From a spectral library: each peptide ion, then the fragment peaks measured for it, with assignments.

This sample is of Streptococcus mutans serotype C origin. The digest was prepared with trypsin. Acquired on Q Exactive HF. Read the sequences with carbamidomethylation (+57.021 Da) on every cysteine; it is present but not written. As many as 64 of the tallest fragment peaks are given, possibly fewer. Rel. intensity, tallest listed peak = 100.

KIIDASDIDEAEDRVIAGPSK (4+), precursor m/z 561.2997
159.077 / 3
161.074 / 8
173.129 / 6
175.119 / 5
187.143 / 10
189.069 / 46
197.128 / 8
197.164 / 4
199.181 / 4
201.088 / 4
201.123 / 13
215.139 / 26
217.083 / 6
229.119 / 5
243.133 / 10
245.077 / 6
254.150 / 8
255.145 / 10
272.169 / 12
274.159 / 4
302.152 / 22
303.652 / 6
303.694 / 5
316.151 / 5 <int. SDI>
331.198 / 8 <y3+>
355.271 / 5 <b3+>
359.203 / 14
367.232 / 3
373.208 / 4
385.189 / 14
388.219 / 10 <y4+>
403.201 / 7
457.743 / 3
459.256 / 13 <y5+>
470.294 / 9 <b4+>
486.253 / 6 <b9++>
490.243 / 52
504.240 / 5
536.294 / 5 <y10++>
541.331 / 5 <b5+>
571.810 / 19 <y11++>
572.321 / 7
605.270 / 73
627.325 / 7 <y12-H2O++>
628.363 / 6 <b6+>
636.333 / 12 <y12++>
652.328 / 17
693.846 / 33 <y13++>
708.400 / 4
718.354 / 71
725.381 / 5 <b7-H2O+>
741.388 / 3 <y14-H2O++>
743.391 / 41 <b7+>
750.381 / 3 <y14++>
765.412 / 15
801.387 / 4
819.401 / 100
878.492 / 5
879.498 / 7
932.487 / 15
971.496 / 12 <b9+>
989.506 / 55
999.475 / 6
1056.485 / 8
How sure: very likely